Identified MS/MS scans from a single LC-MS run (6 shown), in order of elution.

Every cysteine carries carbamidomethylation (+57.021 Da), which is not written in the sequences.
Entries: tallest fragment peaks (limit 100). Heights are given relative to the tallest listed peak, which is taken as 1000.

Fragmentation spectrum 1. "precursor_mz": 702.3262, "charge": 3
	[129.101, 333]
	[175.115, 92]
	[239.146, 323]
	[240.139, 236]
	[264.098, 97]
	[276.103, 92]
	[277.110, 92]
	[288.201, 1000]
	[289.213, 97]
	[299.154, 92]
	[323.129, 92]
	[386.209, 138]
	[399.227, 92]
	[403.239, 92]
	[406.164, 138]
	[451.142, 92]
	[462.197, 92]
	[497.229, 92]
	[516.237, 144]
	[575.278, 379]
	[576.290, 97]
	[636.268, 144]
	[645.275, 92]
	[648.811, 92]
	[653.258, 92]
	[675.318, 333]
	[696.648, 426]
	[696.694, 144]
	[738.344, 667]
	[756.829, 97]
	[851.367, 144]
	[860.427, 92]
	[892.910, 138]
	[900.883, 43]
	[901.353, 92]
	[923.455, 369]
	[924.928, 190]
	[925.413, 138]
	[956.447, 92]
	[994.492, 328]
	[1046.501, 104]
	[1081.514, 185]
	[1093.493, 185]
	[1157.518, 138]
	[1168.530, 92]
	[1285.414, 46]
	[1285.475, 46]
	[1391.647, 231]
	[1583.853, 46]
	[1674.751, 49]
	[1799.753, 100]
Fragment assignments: y2 at 288.201; y5 at 575.278; y6 at 738.344; y8 at 923.455; y9 at 994.492; y10 at 1081.514; y12++ at 648.811; y15++ at 851.367; y3-NH3 at 386.209; b2-H2O at 239.146; b4-NH3 at 516.237; b12-H2O++ at 675.318; b13-H2O++ at 756.829; b16-H2O at 1799.753; b16-NH3++ at 900.883; precursor-NH3+++ at 696.648; int(M[+15.9949]Q) at 276.103; int(YGDD) at 451.142
Sequences that fit:
  QKFEEM[+15.9949]QSSAGKYGDDLR, 90%
Molecular formula: C88H137N25O33S | Observed mass: 2103.957 Da

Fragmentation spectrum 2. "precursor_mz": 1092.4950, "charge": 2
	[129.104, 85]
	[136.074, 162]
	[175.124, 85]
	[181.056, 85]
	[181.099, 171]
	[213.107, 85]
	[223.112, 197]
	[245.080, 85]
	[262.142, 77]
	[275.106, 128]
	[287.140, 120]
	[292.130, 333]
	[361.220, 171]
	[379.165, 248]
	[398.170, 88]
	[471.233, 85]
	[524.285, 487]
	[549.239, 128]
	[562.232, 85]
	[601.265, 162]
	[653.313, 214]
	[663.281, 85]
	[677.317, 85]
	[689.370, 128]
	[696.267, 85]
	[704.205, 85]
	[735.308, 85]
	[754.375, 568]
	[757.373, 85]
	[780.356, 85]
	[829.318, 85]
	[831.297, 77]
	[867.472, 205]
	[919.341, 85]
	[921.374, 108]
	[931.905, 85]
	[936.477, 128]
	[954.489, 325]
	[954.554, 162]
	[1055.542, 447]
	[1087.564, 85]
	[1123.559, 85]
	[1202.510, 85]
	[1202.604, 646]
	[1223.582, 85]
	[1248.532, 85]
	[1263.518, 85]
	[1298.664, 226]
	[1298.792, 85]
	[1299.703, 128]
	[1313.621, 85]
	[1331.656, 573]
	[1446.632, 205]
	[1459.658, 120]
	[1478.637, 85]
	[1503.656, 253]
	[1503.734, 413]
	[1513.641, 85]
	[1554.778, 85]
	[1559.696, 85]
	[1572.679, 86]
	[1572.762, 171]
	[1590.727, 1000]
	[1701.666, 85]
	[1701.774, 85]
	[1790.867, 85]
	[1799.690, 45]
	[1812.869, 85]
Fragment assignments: y3 at 361.220; y4 at 524.285; y6 at 754.375; y7 at 867.472; y8 at 954.489; y9 at 1055.542; y10 at 1202.604; y11 at 1331.656; y14 at 1590.727; b2 at 292.130; b3 at 379.165; y8-H2O at 936.477; y11-H2O at 1313.621; y15-NH3 at 1701.774; b2-NH3 at 275.106; b6-H2O at 663.281; b14-H2O at 1513.641; int(DE) at 245.080; imm. Y at 136.074
Sequences that fit:
  YQSSQSGDEFTSLTEYVSR, 99%
Molecular formula: C93H138N24O37 | Observed mass: 2182.975 Da

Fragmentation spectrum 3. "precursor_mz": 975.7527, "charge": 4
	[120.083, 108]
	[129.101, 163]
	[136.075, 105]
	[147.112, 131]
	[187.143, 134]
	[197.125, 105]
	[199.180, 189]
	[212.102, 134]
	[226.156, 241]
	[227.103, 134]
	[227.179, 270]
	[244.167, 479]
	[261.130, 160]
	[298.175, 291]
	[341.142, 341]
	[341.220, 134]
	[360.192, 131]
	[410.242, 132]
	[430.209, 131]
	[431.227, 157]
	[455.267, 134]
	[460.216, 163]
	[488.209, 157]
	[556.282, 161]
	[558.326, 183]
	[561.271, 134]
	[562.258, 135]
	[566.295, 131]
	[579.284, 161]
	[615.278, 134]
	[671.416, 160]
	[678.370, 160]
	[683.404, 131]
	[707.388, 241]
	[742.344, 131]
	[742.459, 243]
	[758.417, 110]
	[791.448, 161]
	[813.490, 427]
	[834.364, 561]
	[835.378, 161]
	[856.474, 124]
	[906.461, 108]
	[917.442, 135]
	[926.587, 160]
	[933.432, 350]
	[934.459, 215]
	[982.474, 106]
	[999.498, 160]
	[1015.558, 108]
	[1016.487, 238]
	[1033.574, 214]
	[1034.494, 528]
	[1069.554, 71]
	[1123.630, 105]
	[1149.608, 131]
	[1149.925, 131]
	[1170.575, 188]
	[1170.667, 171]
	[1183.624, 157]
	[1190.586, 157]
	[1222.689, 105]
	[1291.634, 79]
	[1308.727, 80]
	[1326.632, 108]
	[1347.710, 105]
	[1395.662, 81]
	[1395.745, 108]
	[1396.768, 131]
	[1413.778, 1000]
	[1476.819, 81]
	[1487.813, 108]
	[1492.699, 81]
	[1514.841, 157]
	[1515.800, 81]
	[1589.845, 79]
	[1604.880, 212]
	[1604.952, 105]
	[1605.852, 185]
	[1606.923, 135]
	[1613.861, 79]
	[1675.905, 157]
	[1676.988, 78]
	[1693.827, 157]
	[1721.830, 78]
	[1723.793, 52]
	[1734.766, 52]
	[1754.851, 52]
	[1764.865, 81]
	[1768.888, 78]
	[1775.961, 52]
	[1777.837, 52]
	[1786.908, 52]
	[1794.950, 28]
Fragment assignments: y1 at 147.112; y2 at 244.167; y5 at 558.326; y6 at 671.416; y7 at 742.459; y8 at 813.490; y13 at 1413.778; y13++ at 707.388; y14 at 1514.841; y15 at 1613.861; b2 at 227.179; b3 at 341.220; b4 at 455.267; b9 at 934.459; y1-H2O at 129.101; y2-H2O at 226.156; y11-NH3 at 1170.667; y13-H2O at 1395.745; y13-NH3 at 1396.768; y17-NH3 at 1768.888; b9-NH3 at 917.442; a2 at 199.180; int(VTP) at 298.175; imm. F at 120.083; imm. Y at 136.075
Sequences that fit:
  IINNPNGPNVYTGVPKDYTGGDVTPENFLAALKGEPK, 90%
Molecular formula: C175H271N45O56 | Observed mass: 3898.982 Da

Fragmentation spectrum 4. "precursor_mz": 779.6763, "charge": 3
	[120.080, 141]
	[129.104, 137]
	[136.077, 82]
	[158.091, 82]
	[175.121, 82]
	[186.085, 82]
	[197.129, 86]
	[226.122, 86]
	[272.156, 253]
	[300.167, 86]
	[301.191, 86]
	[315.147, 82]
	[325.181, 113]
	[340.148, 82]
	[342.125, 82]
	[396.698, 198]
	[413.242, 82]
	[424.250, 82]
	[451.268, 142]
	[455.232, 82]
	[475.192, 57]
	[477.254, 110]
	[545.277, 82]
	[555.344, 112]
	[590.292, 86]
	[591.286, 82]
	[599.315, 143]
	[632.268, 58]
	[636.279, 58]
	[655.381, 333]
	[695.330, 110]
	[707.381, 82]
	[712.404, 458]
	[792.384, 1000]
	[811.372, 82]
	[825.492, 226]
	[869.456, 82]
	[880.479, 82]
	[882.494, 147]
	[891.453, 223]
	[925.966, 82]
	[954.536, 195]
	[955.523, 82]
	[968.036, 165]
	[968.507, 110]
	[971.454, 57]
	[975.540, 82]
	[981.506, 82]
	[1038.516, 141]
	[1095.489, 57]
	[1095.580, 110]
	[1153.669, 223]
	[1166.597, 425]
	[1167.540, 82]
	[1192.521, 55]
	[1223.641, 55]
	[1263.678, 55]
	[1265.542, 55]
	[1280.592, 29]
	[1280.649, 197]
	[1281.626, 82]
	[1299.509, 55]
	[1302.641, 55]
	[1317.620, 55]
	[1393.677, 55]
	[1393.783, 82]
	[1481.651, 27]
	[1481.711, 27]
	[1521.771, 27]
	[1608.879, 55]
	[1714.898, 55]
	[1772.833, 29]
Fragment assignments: y1 at 175.121; y3 at 451.268; y5 at 695.330; y6 at 792.384; y6++ at 396.698; y7 at 891.453; y8 at 1038.516; b2 at 186.085; b12 at 1299.509; y10-NH3++ at 590.292; b3-H2O at 315.147; a2 at 158.091; int(PED) at 342.125; imm. F at 120.080; imm. Y at 136.077
Sequences that fit:
  NAFACFDEEGTGFVPEDYLR, 90%
Molecular formula: C104H145N25O35S | Observed mass: 2336.007 Da

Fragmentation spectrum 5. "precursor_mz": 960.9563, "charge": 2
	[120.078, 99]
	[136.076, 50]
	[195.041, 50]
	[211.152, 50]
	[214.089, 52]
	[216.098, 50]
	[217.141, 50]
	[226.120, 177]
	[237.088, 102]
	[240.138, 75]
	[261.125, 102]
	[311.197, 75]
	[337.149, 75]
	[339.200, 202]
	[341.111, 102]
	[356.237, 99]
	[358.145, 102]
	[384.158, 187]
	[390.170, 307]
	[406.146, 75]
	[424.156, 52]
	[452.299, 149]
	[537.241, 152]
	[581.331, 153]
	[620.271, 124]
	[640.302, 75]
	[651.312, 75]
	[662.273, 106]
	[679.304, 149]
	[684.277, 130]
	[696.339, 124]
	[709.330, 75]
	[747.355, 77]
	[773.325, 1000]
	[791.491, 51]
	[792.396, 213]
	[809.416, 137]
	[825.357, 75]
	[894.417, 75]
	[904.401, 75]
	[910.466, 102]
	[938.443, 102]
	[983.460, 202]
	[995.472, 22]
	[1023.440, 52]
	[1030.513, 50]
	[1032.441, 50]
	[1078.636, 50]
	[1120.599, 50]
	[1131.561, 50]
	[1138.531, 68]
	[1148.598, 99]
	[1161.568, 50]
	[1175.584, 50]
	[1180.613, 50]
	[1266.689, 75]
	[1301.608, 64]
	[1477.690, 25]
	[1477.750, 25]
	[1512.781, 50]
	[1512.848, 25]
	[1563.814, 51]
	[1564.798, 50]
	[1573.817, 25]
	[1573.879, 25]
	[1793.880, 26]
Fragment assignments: y2 at 237.088; y3 at 384.158; y6 at 773.325; y8 at 983.460; b6 at 696.339; b7 at 809.416; b8 at 938.443; b10 at 1148.598; b3-NH3 at 341.111; b6-NH3 at 679.304; b7-NH3 at 792.396; b10-NH3 at 1131.561; a8 at 910.466; a10 at 1120.599; int(EFM[+15.9949]-H2O) at 406.146; int(EFM[+15.9949]) at 424.156; int(PQLLE) at 581.331; imm. F at 120.078; imm. Y at 136.076
Sequences that fit:
  NNEPQLLEPIPYEFM[+15.9949]A, 90%
Molecular formula: C87H129N19O28S | Observed mass: 1919.898 Da

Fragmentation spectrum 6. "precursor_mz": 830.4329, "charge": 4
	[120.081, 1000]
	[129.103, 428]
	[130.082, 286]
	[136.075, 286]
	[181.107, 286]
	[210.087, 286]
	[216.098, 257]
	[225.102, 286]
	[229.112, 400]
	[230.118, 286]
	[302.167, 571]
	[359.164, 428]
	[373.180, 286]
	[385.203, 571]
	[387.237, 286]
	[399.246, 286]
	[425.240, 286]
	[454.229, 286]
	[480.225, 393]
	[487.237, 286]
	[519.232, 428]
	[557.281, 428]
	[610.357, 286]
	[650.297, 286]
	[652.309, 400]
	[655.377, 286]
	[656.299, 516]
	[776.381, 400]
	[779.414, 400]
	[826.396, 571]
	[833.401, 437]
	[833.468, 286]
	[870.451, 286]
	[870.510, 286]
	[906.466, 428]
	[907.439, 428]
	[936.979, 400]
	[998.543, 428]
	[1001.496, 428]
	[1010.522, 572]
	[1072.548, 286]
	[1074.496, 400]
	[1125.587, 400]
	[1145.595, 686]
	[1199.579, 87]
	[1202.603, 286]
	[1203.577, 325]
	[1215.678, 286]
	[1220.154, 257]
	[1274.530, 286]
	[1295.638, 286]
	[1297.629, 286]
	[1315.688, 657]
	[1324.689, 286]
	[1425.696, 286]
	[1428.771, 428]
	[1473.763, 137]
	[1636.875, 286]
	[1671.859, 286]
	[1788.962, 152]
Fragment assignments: y6 at 776.381; y7 at 833.401; y10 at 1145.595; y11 at 1202.603; y12 at 1315.688; y13 at 1428.771; y18++ at 936.979; y19++ at 1010.522; b3 at 302.167; b11 at 1072.548; y1-H2O at 129.103; y23-H2O++ at 1220.154; imm. F at 120.081
Sequences that fit:
  STLITDGSSPINLFTTANGLLGALQGKEQDEK, 90%
Molecular formula: C143H236N38O52 | Observed mass: 3317.702 Da

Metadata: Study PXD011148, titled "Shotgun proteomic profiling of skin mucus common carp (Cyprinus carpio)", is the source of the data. Sample organism: Cyprinus carpio. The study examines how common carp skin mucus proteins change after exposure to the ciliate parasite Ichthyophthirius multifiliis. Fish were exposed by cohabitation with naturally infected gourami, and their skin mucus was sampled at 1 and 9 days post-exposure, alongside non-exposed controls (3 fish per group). Recorded for this sample: material: skin mucus; treatment: non-exposed control; group: non-exposed control. Proteins were cut into peptides with trypsin. Acquisition was done on TripleTOF 5600.